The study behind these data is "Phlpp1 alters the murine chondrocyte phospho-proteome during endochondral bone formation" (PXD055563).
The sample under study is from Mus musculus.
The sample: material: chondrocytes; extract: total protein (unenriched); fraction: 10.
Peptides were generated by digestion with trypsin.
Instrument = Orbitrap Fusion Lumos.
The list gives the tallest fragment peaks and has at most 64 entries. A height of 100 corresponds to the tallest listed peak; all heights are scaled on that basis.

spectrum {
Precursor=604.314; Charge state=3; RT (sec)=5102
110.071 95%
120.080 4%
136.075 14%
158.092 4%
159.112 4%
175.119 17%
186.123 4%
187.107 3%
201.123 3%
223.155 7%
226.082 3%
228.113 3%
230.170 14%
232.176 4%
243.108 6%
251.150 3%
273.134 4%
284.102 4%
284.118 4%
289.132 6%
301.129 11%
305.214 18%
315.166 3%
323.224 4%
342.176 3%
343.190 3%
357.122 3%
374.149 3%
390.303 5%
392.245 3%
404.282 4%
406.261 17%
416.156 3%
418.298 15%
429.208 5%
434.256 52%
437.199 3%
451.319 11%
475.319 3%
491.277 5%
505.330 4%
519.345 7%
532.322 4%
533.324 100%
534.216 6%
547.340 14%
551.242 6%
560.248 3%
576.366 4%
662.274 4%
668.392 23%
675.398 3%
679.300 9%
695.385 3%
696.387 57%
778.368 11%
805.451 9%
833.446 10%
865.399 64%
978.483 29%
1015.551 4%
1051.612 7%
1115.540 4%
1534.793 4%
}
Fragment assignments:
y1 +R 175.119
y3 +MM 437.199
y4 +N 551.242
y5 +Q 679.300
y6 +V 778.368
y7 +S 865.399
y8 +I 978.483
y9 +H 1115.540
b1 +(tmtpro)-L 418.298
b2 +D 533.324
b3 +Y 696.387
b4 +H 833.446
y1-NH3 158.092
y2-NH3 289.132
y4-NH3 534.216
y5-NH3 662.274
b6-H2O 1015.551
a1 390.303
a2 505.330
a3 668.392
a4 805.451
int(SV-CO) 159.112
int(SV) 187.107
int(IS) 201.123
int(HI-CO) 223.155
int(QN) 243.108
int(HI) 251.150
int(YH-CO) 273.134
int(YH) 301.129
int(SVQ) 315.166
int(VQN) 342.176
int(QNM) 374.149
int(DYH) 416.156
int(SVQN) 429.208
Imm-H 110.071
Imm-Y 136.075
cleaved tag 305.214
Candidate peptides:
- (tmtpro)-LDYHISVQNMMR (confidence 99%)
Molecular formula: C72[13C]7H128N20[15N]2O22S2
Calculated mass: 1809.9191 Da
Intensity explained: 75%
Taxon: Mus musculus
Observed mass: 1809.920 Da